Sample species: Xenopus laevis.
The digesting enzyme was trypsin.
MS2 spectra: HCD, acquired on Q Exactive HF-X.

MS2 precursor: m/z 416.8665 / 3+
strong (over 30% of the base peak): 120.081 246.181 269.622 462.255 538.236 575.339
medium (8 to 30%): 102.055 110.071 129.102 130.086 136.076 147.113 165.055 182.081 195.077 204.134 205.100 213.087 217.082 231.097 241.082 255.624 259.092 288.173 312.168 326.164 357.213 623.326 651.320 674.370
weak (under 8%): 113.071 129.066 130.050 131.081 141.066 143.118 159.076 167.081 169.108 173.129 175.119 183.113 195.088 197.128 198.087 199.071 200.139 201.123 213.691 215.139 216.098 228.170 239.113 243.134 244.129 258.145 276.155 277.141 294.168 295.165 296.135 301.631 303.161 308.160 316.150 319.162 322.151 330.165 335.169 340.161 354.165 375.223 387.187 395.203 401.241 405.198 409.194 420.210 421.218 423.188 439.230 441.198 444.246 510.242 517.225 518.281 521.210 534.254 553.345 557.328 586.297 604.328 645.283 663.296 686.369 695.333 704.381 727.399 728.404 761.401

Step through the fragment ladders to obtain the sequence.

Neutral precursor mass: 1247.578 Da, from m/z 416.8665 at charge 3+.

Take water plus a proton (19.018) as the start and read the y series from the C-terminus:
y1 147.113: +128.095 = K
y2 204.134: +57.021 = G
y3 319.162: +115.028 = D
y4 420.210: +101.048 = T
y5 534.254: +114.044 = N
y6 663.296: +129.042 = E
Delta mass, final y ion to intact peptide (MH+): 585.29 = an unassigned stretch

Start at 1.007 (a proton) and follow the b series from the N-terminus:
b2 239.113: +238.106 = tentatively H + T, order unknown
b3 340.161: +101.048 = T
b4 439.230: +99.069 = V
b5 586.297: +147.067 = F

From these steps alone: [gap 238.106]TVFENTDGK.

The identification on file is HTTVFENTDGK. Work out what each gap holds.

Gap 238.106 -> HT (238.107)
Its calculated mass is 1247.578 Da, and the precursor gives 1247.578.

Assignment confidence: 0.99
Matched peaks:
102.055  imm(E)
110.071  imm(H)
120.081  imm(F)
129.102  y1-18
130.086  y1-17
147.113  y1
204.134  y2
239.113  b2
312.168  a3
319.162  y3
322.151  b3-18
340.161  b3
420.210  y4
421.218  b4-18
439.230  b4
517.225  y5-17
534.254  y5
586.297  b5
645.283  y6-18
663.296  y6